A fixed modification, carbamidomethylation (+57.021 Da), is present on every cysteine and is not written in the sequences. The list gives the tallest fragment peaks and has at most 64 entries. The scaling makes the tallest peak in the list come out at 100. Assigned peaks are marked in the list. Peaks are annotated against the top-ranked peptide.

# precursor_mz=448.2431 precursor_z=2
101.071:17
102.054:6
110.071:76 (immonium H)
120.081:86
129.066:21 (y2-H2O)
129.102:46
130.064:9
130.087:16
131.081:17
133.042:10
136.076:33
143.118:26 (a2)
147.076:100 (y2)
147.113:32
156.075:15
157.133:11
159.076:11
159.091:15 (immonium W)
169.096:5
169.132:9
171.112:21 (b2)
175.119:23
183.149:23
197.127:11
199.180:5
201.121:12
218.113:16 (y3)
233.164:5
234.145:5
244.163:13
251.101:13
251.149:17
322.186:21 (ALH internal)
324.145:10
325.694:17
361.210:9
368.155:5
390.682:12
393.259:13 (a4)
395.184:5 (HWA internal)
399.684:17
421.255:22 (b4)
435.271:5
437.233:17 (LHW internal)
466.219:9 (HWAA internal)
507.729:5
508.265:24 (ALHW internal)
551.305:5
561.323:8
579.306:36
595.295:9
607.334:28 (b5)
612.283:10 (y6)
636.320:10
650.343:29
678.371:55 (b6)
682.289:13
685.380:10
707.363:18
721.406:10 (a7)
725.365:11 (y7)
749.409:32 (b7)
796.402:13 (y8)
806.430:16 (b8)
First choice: VALHWAAGA
Confidence: 99%
Other possibilities: none found
Modifications: none | Monoisotopic mass: 894.4712 Da | Precursor error: +0.5 ppm | Share of listed intensity explained: 46% | Cleavages seen: 8 of 8 | Observed mass: 894.472 Da | Order taken from the database: none

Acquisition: Recorded for this sample: run type: standard; material: synthetic tryptic peptide pool. Tandem mass spectra were obtained on Orbitrap Fusion ETD by means of HCD fragmentation. The sample consists of synthetic peptides.